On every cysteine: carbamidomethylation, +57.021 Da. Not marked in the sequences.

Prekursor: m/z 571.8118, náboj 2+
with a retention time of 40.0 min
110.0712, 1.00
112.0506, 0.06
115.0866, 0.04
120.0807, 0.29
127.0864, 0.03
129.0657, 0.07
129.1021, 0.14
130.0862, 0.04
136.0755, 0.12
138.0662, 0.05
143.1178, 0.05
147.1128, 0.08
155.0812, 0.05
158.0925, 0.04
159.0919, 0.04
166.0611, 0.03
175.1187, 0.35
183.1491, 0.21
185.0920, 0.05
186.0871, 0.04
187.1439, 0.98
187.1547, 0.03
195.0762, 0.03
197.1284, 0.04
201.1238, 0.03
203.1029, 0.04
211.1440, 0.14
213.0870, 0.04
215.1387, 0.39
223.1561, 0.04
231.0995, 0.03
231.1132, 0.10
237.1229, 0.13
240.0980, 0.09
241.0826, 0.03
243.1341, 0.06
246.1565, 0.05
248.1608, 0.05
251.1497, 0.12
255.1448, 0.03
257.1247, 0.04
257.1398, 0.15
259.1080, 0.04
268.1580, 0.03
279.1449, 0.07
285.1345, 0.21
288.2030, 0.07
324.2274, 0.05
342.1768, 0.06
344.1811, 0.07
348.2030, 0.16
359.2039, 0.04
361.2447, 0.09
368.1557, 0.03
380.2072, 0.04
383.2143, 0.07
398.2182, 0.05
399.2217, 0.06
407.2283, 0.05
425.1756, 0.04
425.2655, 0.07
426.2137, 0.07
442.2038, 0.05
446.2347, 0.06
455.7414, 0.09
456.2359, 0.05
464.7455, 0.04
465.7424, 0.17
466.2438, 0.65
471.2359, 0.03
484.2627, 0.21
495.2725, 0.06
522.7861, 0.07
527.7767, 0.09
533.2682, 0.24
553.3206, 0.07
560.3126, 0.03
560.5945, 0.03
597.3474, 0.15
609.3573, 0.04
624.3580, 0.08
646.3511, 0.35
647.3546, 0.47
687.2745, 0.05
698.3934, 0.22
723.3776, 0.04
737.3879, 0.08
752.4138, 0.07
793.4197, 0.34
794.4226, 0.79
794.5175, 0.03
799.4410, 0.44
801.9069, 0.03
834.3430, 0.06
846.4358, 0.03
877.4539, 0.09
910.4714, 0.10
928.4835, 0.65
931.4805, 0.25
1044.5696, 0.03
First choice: TLETTLTHAR 0.99
Modifications: none
Molecular formula: C48H83N15O17
Theoretical neutral mass: 1141.6091 Da
Precursor error: -0.1 ppm
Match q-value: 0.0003
Specificity: one end was not made by the enzyme
Labelled peaks:
110.0712 Imm-H
158.0925 y1-NH3
175.1187 y1
185.0920 TT-H2O internal
187.1439 a2
197.1284 b2-H2O
203.1029 TT internal
213.0870 ET-H2O internal
215.1387 b2
231.0995 ET internal
243.1341 LE internal
246.1565 y2
344.1811 b3
383.2143 y3
455.7414 y8-H2O++
456.2359 y8-NH3++
464.7455 y8++
484.2627 y4
597.3474 y5
698.3934 y6
799.4410 y7
910.4714 y8-H2O
928.4835 y8

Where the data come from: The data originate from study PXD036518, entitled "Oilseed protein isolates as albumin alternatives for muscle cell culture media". Conditions of this sample: organism: Brassica napus; material: rapeseed protein isolate; extract: alkaline extraction, acid precipitation, soluble at pH 7.2, ultrafiltration 3 kDa. Proteolysis was carried out with trypsin. Mass spectrometer: Orbitrap Exploris 480. Fragmentation method: HCD.